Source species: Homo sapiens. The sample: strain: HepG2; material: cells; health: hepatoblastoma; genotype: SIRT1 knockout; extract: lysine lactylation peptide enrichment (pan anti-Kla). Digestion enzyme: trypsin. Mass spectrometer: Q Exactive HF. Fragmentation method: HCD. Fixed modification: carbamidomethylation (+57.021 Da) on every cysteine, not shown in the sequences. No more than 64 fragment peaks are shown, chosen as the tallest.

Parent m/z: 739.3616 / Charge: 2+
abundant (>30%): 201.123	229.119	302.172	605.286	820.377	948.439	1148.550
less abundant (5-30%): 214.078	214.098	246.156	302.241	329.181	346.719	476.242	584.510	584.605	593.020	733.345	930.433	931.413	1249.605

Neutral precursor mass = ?
Evaluating 2 × (m/z − 1.00728) gives 1476.709 Da.

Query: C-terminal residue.
R (arginine).

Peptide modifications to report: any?
Yes, namely lactylation on K4.

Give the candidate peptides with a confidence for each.
DITK(lac)QSQETEAR
Probability: 90%

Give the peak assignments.
246.156 (y2) | 476.242 (y4) | 605.286 (y5) | 733.345 (y6) | 820.377 (y7) | 948.439 (y8) | 1148.550 (y9) | 1249.605 (y10) | 229.119 (b2) | 930.433 (y8-H2O) | 931.413 (y8-NH3) | 201.123 (a2) | 302.172 (a3) | 329.181 (internal-K(lac)Q)

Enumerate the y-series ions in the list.
y2, y4, y5, y6, y7, y8, y9 and y10.

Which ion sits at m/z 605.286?
m/z 605.286 is labelled y5, which refers to the last 5 residues (ETEAR), charge 1+.